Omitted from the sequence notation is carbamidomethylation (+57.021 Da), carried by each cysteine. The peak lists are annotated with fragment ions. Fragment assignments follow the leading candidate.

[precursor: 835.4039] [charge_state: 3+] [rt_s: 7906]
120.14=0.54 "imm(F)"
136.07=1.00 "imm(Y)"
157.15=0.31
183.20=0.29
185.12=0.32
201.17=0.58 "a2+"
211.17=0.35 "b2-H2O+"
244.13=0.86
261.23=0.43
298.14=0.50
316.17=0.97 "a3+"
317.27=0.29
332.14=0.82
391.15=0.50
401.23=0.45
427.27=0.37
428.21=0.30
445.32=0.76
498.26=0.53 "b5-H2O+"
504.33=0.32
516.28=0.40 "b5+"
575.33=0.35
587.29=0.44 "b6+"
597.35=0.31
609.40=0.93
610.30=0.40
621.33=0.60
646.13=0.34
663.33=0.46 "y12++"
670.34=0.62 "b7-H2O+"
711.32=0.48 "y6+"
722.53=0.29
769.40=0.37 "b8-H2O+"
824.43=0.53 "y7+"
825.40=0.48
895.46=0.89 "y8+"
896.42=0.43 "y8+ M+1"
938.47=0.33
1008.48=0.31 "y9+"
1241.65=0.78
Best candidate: (ac)-VSDTAATVTGYADTTIALDNSTFK, 40%
Observed mass: 2503.190 Da

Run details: Recorded for this sample: organism: Salmonella enterica serovar Typhimurium; material: cells; medium: M9CA medium with glucose. Proteins were subjected to digestion with trypsin. Acquisition was done on Orbitrap Fusion Lumos. MS2 resolution: low (0.5 m/z tolerance).